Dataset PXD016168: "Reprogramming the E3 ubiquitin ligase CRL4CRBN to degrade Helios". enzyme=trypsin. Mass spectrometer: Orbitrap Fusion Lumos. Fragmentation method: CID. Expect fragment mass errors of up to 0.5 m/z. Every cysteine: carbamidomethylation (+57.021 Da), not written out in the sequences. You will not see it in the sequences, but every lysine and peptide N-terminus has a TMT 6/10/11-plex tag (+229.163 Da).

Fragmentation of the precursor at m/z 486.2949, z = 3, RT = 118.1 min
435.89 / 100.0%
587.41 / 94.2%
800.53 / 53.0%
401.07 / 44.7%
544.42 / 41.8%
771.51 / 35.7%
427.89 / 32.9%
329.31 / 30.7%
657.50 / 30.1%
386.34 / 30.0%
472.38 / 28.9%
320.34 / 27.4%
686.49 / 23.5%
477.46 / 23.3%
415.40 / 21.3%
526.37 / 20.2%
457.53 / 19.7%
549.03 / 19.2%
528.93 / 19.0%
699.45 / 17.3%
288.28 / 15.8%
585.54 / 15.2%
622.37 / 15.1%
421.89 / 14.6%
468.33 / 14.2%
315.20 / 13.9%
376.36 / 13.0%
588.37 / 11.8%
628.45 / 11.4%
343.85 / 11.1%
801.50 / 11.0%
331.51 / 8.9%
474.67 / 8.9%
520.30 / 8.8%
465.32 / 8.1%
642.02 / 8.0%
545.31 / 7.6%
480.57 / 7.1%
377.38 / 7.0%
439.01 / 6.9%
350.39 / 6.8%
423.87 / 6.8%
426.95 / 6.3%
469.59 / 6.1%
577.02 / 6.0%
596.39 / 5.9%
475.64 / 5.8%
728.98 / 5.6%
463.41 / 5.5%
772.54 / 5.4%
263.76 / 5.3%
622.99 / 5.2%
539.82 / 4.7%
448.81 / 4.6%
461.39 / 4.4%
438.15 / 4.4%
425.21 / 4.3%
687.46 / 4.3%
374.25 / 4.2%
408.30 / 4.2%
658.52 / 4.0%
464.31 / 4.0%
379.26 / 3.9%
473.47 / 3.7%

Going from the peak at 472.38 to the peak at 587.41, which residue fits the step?
The difference is 115.03, which corresponds to aspartate (D), residue mass 115.03.

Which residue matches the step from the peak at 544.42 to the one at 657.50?
The match is leucine or isoleucine (L/I): gap 113.08, residue mass 113.08.

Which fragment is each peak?
288.28 y2 | 329.31 b1 | 343.85 y6++ | 386.34 b5++ | 401.07 y7++ | 435.89 b6++ | 457.53 y8++ | 472.38 y4 | 473.47 y4 isotope | 526.37 b3-H2O | 528.93 b8++ | 544.42 b3 | 545.31 b3 isotope | 585.54 b9++ | 587.41 y5 | 588.37 y5 isotope | 642.02 b10++ | 657.50 b4 | 658.52 b4 isotope | 686.49 y6 | 687.46 y6 isotope | 771.51 b5 | 772.54 b5 isotope | 800.53 y7 | 801.50 y7 isotope

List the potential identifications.
1. VQSLNVDAIIR, 99%